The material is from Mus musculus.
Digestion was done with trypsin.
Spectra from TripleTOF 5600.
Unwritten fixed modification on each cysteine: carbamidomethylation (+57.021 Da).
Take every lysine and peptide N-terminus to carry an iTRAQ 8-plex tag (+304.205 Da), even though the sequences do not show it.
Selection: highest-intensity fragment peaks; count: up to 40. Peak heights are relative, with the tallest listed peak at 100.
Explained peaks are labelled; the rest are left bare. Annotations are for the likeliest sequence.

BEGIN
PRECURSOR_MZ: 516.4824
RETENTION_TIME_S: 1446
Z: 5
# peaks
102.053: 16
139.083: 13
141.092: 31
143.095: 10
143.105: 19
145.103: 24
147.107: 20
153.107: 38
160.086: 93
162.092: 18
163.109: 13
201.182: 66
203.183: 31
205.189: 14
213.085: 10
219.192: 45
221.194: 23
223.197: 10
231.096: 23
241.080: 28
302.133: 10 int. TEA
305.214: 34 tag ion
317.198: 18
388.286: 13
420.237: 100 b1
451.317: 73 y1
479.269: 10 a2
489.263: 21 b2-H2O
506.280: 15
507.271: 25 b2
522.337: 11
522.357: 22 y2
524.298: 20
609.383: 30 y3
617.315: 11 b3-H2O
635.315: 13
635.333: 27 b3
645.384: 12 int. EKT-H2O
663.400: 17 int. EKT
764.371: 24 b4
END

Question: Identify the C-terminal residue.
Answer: Lysine (K).

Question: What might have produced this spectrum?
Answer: DSQEEEKTEALTSAK (99%)

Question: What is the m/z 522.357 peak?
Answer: At m/z 522.357: y2, corresponding to the last 2 residues (AK), charge 1+.